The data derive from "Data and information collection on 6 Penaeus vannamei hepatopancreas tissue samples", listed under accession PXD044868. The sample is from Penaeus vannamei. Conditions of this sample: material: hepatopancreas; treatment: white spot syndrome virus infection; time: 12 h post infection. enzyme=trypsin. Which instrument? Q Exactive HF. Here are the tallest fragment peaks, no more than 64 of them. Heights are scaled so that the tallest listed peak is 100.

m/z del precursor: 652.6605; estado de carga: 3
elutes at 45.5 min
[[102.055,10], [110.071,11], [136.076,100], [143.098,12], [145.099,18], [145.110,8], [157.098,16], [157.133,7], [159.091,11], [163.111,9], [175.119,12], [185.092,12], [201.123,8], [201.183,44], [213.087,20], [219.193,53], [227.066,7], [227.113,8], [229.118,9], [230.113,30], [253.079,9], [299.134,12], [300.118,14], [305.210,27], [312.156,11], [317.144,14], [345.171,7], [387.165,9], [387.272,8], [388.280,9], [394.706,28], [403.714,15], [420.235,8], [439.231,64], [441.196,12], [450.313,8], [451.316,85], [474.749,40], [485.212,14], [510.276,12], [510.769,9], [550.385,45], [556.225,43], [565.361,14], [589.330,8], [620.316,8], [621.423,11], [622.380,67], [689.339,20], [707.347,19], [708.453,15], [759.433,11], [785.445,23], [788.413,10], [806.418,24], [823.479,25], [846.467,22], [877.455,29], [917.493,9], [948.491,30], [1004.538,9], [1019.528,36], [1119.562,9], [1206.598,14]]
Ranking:
#1 TQSWPDVEDLYGNK(itraq8), 90%
Elemental formula: C80[13C]7H130N21[15N]O29
Theoretical neutral mass: 1954.9579 Da
Protein: Eukaryotic translation initiation factor 3 subunit L (C7M84_009769, A0A3R7PHG7)
Species: Penaeus vannamei
Labelled peaks: 102.055: imm(E), 136.076: imm(Y), 159.091: imm(W), 213.087: b2-NH3, 230.113: b2, 299.134: b3-H2O, 300.118: b3-NH3, 305.210: intact tag, 312.156: internal PDV, 317.144: b3, 441.196: internal PDVE, 451.316: y1, 485.212: b4-H2O, 556.225: internal PDVED, 565.361: y2, 622.380: y3, 785.445: y4